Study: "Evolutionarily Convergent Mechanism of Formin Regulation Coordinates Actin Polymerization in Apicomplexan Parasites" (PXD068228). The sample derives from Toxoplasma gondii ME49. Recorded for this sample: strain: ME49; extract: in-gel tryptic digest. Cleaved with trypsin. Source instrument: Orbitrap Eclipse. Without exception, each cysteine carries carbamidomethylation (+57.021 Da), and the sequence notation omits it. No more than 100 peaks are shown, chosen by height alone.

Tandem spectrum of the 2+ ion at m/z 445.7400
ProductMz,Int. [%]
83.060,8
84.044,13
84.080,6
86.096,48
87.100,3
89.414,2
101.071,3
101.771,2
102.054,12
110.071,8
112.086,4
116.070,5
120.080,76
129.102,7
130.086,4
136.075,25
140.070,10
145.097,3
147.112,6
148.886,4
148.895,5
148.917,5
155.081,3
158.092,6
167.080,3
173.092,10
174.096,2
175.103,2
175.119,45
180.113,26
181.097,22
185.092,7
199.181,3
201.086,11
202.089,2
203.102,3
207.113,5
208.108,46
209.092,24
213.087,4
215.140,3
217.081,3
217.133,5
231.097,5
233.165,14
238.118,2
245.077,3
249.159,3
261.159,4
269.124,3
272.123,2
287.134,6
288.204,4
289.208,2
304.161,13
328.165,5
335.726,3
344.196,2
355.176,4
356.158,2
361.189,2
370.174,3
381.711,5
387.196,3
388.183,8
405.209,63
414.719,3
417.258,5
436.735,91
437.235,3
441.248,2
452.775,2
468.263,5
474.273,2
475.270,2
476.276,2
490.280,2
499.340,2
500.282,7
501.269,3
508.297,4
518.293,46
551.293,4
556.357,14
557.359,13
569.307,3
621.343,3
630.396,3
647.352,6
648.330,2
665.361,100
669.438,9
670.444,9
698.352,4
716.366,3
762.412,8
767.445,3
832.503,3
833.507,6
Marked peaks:
| m/z | ion |
|---|---|
| 665.36 | y5 |
| 436.74 | precursor-H2O 2+ |
| 120.08 | immonium F |
| 405.21 | y3 |
| 86.10 | immonium L/I |
| 518.29 | y4 |
| 208.11 | b2-H2O |
| 175.12 | y1 |
| 209.09 | b2-NH3 |
| 233.17 | internal-FL-CO |
| 304.16 | y2 |
| 84.04 | immonium E-H2O |
| 102.05 | immonium E |
| 762.41 | y6 |
| 388.18 | y3-NH3 |
| 500.28 | y4-H2O |
| 647.35 | y5-H2O |
| 158.09 | y1-NH3 |
| 287.13 | y2-NH3 |
| 468.26 | b4-H2O |
| 231.10 | internal-TE |
| 381.71 | y6 2+ |
| 213.09 | internal-TE-H2O |
| 355.18 | b3-H2O |
| 112.09 | immonium R-NH3 |
| 698.35 | b6-H2O |
| 261.16 | internal-FL |
| 203.10 | internal-TE-CO |
| 569.31 | b5-H2O |
| 716.37 | b6 |
| 101.07 | a1 |
| 387.20 | y3-H2O |
| 501.27 | y4-NH3 |
| 87.10 | immonium L/I 13C |
| 215.14 | internal-LT |
| 437.24 | precursor-H2O 2+ 13C |
| 648.33 | y5-NH3 |
| 356.16 | b3-NH3 |
Leading candidate: QPFLTER 0.99
Modified residues: none
Formula: C40H63N11O12
Theoretical neutral mass: 889.4658 Da
Error: -0.4 ppm
Backbone bonds with an ion: 6 of 6
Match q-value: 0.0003
Residues whose order the peaks leave open: none